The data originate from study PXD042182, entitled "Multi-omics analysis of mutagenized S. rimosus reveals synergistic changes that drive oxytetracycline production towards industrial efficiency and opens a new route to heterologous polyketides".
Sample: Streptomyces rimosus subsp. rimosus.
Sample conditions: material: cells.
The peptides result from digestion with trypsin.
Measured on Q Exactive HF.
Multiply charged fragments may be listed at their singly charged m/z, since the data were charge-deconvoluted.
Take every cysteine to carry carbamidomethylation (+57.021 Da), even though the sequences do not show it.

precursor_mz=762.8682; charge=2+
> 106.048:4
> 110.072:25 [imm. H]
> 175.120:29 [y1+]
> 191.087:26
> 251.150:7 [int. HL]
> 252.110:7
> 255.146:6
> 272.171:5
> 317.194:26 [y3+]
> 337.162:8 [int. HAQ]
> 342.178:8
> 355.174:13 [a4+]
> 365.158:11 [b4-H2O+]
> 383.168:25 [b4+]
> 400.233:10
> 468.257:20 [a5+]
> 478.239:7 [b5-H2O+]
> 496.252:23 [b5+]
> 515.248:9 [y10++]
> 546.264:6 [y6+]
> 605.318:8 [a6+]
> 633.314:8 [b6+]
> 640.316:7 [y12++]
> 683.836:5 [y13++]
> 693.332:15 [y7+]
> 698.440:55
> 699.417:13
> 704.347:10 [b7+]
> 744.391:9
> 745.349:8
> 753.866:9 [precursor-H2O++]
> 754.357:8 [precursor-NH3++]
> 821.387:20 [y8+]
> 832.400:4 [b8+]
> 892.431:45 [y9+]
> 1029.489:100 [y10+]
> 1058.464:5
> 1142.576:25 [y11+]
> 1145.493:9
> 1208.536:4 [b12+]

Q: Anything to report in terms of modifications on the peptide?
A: Modifications to report: none.

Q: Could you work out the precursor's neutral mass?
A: From (m/z − 1.00728) × 2 we get 1523.722 Da.

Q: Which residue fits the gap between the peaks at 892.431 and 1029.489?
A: The gap comes to 137.058. The residue that fits is histidine (H), residue mass 137.059.

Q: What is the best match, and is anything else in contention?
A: TGSHLHAQFGGDAAR 0.99

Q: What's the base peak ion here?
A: m/z 1029.489 represents y10+, namely the last 10 residues (HAQFGGDAAR), charge 1+.